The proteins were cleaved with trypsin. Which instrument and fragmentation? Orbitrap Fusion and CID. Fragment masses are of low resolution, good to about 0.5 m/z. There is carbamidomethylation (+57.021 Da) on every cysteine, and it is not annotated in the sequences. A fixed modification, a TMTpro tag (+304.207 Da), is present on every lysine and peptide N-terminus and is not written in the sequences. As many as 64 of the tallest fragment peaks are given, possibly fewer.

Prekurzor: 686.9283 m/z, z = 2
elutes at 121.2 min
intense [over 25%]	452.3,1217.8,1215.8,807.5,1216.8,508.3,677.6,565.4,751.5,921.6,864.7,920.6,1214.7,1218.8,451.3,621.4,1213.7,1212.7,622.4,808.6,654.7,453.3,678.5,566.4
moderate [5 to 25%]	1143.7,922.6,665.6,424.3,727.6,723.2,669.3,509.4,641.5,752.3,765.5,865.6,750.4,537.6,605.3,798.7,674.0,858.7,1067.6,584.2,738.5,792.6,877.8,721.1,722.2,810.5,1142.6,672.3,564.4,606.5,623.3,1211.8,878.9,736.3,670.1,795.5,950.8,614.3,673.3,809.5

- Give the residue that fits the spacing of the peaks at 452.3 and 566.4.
  Between the peaks lies a gap of 114.1, matching asparagine (N), for which the residue mass is 114.0.

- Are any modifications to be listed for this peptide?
  Modifications to report: none.

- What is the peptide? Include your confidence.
  FNVSLGK
ID confidence: 90%
Other candidates: FIGELGK picked at isotope +1 - 5%

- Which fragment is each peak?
  424.3	a1
451.3	y1
452.3	b1
453.3	b1 iso1
508.3	y2
509.4	y2 iso1
566.4	b2
621.4	y3
677.6	precursor-18^2
807.5	y5
808.6	y5 iso1
921.6	y6

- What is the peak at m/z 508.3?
  At m/z 508.3 the ion is y2, which denotes the last 2 residues (GK), charge 1+.

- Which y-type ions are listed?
  y1, y2, y3, y5 and y6.

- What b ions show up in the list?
  b1 and b2.

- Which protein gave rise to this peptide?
  Teneurin-4 (TENM4, Q6N022), residues 466 to 472.